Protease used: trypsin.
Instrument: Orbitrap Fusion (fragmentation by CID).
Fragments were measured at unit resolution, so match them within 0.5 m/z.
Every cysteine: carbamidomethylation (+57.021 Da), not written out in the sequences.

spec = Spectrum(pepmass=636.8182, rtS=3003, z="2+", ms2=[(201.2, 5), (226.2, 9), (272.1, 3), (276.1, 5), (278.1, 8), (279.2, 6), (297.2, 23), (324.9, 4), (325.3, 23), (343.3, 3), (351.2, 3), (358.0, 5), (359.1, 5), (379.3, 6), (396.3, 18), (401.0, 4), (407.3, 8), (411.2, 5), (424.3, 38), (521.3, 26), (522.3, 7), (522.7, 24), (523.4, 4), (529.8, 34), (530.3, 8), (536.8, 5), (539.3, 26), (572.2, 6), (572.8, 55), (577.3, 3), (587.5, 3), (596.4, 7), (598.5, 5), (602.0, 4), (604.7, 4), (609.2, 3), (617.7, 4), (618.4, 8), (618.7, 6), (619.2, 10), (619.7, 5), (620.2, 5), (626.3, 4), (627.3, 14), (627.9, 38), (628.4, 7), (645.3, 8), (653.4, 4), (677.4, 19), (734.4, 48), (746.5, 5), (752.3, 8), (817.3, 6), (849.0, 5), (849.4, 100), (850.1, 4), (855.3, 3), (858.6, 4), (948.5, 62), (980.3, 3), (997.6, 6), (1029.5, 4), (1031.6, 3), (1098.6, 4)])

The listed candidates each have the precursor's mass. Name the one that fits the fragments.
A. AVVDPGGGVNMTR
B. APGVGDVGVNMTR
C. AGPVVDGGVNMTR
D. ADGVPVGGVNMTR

C, AGPVVDGGVNMTR. b and y ions that find a matching peak: 13 for A, 13 for B, 18 for C and 14 for D.

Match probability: 0.99
Ions assigned: 226.2 = b(3), 276.1 = y(2), 297.2 = a(4), 325.3 = b(4), 396.3 = a(5), 407.3 = y(3), 424.3 = b(5), 521.3 = y(4), 522.3 = y(4) isotope, 539.3 = b(6), 572.8 = y(11)^2, 596.4 = b(7), 627.9 = precursor-H2O^2, 653.4 = b(8), 677.4 = y(6), 734.4 = y(7), 849.4 = y(8), 948.5 = y(9), 997.6 = b(11), 1029.5 = y(10)-H2O, 1098.6 = b(12)